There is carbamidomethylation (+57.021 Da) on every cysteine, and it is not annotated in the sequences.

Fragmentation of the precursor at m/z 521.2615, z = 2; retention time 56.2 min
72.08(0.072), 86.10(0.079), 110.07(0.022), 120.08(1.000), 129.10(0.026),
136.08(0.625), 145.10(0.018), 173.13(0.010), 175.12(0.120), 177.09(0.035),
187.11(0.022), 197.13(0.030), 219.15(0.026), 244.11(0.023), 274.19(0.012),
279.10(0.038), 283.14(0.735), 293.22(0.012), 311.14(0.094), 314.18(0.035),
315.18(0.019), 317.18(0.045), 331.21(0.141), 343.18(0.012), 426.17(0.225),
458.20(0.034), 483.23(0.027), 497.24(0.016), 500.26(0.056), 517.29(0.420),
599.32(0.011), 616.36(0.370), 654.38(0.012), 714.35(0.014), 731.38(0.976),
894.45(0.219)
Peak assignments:
72.08 imm. V
120.08 imm. F
136.08 imm. Y
175.12 y1
244.11 internal-WG
274.19 y2
279.10 internal-YD
283.14 a2
311.14 b2
314.18 y3-NH3
331.21 y3
343.18 internal-VWG
426.17 b3
458.20 internal-DVWG
500.26 y4-NH3
517.29 y4
616.36 y5
714.35 y6-NH3
731.38 y6
894.45 y7
Top hit: FYDVWGVR
Confidence: 99%
Chemical formula: C51H68N12O12 | Monoisotopic mass: 1040.5080 Da | Explained intensity: 93% | Backbone bonds with an ion: 7 of 7

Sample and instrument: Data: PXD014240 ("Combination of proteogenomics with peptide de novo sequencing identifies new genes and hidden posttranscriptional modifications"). The sample was taken from Sordaria macrospora. The sample: strain: R19027 (wild type); genotype: wild type; genome: PRJNA391581; material: mycelium; time: 7 days; medium: BMM liquid medium; method: trypsin digestion, pH 8. Digestion protease: trypsin.